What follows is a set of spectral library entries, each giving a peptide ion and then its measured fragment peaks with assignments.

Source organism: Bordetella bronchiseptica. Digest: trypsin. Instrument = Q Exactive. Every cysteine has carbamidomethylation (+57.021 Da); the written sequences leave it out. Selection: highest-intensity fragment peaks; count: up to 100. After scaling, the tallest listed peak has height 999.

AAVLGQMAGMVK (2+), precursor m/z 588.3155
101.071 453 imm(Q)
102.056 163
104.394 89
104.401 222
110.072 222
112.087 151
115.087 309 a2+
115.835 79
120.081 999
129.102 701 y1-H2O+
130.065 255
130.086 258 y1-NH3+
136.075 412
141.065 100
143.082 617 b2+
143.117 216
147.112 409 y1+
157.133 192
159.078 93
159.091 137
169.133 117
171.112 223
173.128 100
175.119 455
183.112 144
183.149 234
185.128 185
185.165 845
186.087 192
197.128 361
201.123 169
211.144 114
213.159 326
215.138 146
226.081 87
227.464 88
228.134 177
242.150 655 b3+
243.132 126
244.091 182
244.165 109
246.180 113 y2+
255.109 93
260.106 192 int. MAG
360.199 241 y3-NH3+
417.605 178
434.243 219 y4+
473.281 191
505.279 114 y5+
572.353 185
594.318 114
636.319 266 y6+
719.419 165
821.399 653 y8+
834.442 200
934.481 216 y9+
935.498 121
962.503 357
Estimated probability: 0.99

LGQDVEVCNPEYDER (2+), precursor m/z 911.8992
101.072 557 imm(Q)
104.054 44
104.434 86
110.072 203
112.087 43 imm(R-NH3)
116.071 44
120.081 58
129.066 63
129.103 240
136.076 125 imm(Y)
147.113 69
158.093 44 y1-NH3+
166.098 104
169.061 59
171.113 111 b2+
173.128 83
175.119 356 y1+
183.113 88
185.165 59
186.088 174 int. GQ
187.108 87 int. DV-CO
188.139 55
195.088 42
199.072 63
201.123 103 int. VE-CO
210.026 56
212.103 57 int. NP
215.102 122 int. DV
217.082 44
227.066 81
227.103 76 int. PE
229.118 125 int. VE
233.130 58
239.115 131
244.093 306 int. QD
244.129 50
254.152 42
261.123 67
269.126 39
271.178 39 a3+
280.129 60
284.088 203
287.135 53 y2-NH3+
299.171 199 b3+
301.115 438 int. GQD
304.162 999 y2+
325.187 50
328.188 54 int. VEV
343.160 90 int. QDV
344.146 162 int. DVE
353.218 63
355.162 56
368.193 41
369.177 50
372.189 81
383.156 41
396.187 122 b4-H2O+
397.173 82 b4-NH3+
400.183 79 int. GQDV
414.199 478 b4+
417.743 51
419.192 128 y3+
424.184 49
455.180 64
462.261 41
468.245 230
472.205 59 int. QDVE
485.273 168 a5+
495.257 44 b5-H2O+
497.242 42
505.193 47 int. PEYD
513.269 118 b5+
525.232 42
529.221 46
582.253 212 y4+
597.289 62
620.313 121
624.291 47
628.292 51
642.307 70 b6+
711.291 57 y5+
791.318 41 y6-NH3+
808.348 693 y6+
822.484 39
905.367 58 y7-NH3+
922.391 356 y7+
935.467 117
1065.404 69 y8-NH3+
1082.422 708 y8+
1107.586 50
1127.536 70
1146.571 281
1181.493 601 y9+
1292.512 82 y10-H2O+
1298.650 46
1310.536 682 y10+
1364.632 40
1365.637 99
1409.608 168 y11+
1524.629 178 y12+
Estimated probability: 0.99